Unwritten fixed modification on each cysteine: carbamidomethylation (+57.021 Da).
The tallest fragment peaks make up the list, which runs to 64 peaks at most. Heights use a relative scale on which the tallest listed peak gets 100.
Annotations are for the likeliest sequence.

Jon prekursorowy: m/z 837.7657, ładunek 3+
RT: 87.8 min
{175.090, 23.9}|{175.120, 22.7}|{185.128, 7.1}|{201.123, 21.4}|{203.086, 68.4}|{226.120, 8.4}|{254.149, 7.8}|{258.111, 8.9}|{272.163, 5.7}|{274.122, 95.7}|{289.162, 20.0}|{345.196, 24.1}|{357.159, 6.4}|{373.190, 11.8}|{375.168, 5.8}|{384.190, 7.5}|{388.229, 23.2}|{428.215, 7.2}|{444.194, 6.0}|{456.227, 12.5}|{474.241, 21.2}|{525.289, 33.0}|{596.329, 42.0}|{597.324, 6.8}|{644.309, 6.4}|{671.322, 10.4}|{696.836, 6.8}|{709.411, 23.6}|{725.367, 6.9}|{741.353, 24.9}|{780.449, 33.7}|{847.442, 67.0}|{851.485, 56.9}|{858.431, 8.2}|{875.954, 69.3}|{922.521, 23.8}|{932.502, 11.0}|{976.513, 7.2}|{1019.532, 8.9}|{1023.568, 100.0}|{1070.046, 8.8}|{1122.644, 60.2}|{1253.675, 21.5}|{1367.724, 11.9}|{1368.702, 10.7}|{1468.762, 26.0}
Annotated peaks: 175.120 y1, 289.162 y2, 388.229 y3, 525.289 y4, 596.329 y5, 709.411 y6, 780.449 y7, 851.485 y8, 922.521 y9, 1023.568 y10, 1122.644 y11, 1253.675 y12, 1367.724 y13, 1468.762 y14, 847.442 y17^2, 875.954 y18^2, 932.502 y19^2, 1019.532 y21^2, 1070.046 y22^2, 203.086 b2, 274.122 b3, 373.190 b4, 474.241 b5, 456.227 b5-H2O, 175.090 a2, 345.196 a4, 185.128 AL internal, 201.123 VT internal, 226.120 PGA internal, 254.149 AVT-H2O internal, 272.163 AVT internal
Best match: AMAVTSSIGPGATNMVTAAALAHVNR
Reliability: 99%
Mods: none; Error: +0.8 ppm; Intensity explained: 88%; Bonds covered: 21 of 25; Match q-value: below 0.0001; Taxon: Paracoccus denitrificans; Precursor neutral mass: 2510.275 Da

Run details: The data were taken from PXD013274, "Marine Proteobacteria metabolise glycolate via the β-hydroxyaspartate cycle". This one is from Paracoccus denitrificans PD1222. Sample details: strain: PD1222; material: cells; time: mid-exponential phase; extract: SDS lysate, tryptic peptides (SP3). The sample was digested using trypsin. Source instrument: Q Exactive.